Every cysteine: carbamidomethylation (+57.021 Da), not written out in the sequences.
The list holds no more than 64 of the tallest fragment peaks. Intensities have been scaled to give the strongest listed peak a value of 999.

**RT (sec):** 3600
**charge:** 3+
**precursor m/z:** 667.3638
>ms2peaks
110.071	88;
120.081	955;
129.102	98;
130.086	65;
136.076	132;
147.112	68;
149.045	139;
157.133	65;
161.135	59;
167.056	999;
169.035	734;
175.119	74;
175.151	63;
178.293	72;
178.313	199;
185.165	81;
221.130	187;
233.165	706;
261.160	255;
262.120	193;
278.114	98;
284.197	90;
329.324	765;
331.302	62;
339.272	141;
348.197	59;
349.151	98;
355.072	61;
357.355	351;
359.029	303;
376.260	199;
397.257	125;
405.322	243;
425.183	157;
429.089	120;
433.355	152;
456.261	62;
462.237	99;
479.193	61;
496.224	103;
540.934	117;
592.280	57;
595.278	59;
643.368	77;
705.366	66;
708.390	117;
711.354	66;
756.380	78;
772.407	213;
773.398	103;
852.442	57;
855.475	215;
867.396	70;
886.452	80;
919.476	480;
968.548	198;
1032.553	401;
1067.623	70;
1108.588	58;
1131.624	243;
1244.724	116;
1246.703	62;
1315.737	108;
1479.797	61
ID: LFFNYALVIFEM(ox)VHLK
Probability: 99%
Other candidates: none close
Modified residues: oxidation on M12 | Elemental formula: C99H146N20O22S | Theoretical neutral mass: 1999.0641 Da | Mass error: +2.7 ppm | Matched intensity: 43% | Bond coverage: 10 of 15 | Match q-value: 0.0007 | Species: Homo sapiens | Order not shown by the fragments: L1-F2, F3-Y5, M12-V13, H14-L15
Interpreted peaks: y1 = 147.112, y3 = 397.257, y5 = 643.368, y6 = 772.407, y7 = 919.476, y8 = 1032.553, y9 = 1131.624, y10 = 1244.724, y11 = 1315.737, b2 = 261.160, b6 = 756.380, y1-H2O = 129.102, y1-NH3 = 130.086, y7-CH4SO = 855.475, y9-CH4SO = 1067.623, b7-NH3 = 852.442, a2 = 233.165, internal ALV = 284.197, internal NYA = 349.151, internal FNY = 425.183, internal NYAL = 462.237, internal FNYA = 496.224, imm H = 110.071, imm F = 120.081, imm Y = 136.076

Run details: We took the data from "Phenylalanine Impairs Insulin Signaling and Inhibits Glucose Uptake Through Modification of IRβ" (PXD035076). Sample source (organism): Homo sapiens. Proteolytic enzyme: trypsin. Data were collected with HCD fragmentation on Orbitrap Fusion Lumos.